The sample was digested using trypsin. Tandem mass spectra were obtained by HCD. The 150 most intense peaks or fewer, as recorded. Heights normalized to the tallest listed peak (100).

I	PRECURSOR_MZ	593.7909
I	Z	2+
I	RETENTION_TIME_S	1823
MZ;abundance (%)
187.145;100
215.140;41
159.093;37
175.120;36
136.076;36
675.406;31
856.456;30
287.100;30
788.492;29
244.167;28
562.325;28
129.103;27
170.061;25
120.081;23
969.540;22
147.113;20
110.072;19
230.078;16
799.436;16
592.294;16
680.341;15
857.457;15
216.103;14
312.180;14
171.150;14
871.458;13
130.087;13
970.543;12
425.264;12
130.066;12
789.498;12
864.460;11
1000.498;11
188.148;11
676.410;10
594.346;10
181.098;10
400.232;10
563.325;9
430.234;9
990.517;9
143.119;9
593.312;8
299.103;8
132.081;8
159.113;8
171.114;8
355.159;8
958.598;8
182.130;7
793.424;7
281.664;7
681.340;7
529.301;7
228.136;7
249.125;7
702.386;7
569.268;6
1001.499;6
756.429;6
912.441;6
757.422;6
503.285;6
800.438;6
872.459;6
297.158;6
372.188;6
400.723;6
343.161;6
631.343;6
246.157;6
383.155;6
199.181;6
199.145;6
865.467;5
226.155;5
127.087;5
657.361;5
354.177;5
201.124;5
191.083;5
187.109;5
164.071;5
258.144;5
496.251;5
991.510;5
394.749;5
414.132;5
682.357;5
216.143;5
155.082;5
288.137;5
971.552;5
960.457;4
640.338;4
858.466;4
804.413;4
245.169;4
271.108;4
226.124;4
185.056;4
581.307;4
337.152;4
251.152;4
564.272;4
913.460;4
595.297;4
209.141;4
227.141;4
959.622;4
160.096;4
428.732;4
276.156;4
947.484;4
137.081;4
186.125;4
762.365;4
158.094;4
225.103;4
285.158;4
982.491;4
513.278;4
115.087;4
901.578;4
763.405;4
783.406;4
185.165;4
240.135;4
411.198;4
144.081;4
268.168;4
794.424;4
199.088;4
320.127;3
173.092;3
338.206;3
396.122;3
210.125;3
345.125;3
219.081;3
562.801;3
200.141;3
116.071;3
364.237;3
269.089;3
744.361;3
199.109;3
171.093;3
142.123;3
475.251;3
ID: WEDVQVGEPK
How sure: 0.90
Alternative assignments: none
PTMs: none; Calculated monoisotopic mass: 1185.5666 Da; Precursor error: +0.5 ppm; Backbone bonds with an ion: 8 of 9; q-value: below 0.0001; Measured neutral mass: 1185.567 Da; Order not shown by the fragments: G7-E8
Identified fragments:
y1-H2O 129.103
y1-NH3 130.087
y1 147.113
imm W 159.093
imm W iso1 160.096
y2-H2O 226.155
y2-NH3 227.141
y2 244.167
y2 iso1 245.169
a2 288.137
y4 430.234
y5 529.301
y6-NH3 640.338
y6 657.361
y7 756.429
y8 871.458
y8 iso1 872.459
y9-H2O 982.491
y9 1000.498
y9 iso1 1001.499
Probable co-eluting peptide: TILGPAQNIEK (2+, m/z 592.34): b2 215.140, y2 276.156, y4 503.285, y5 631.343, y6 702.386, y7 799.436, y8 856.456, y9 969.540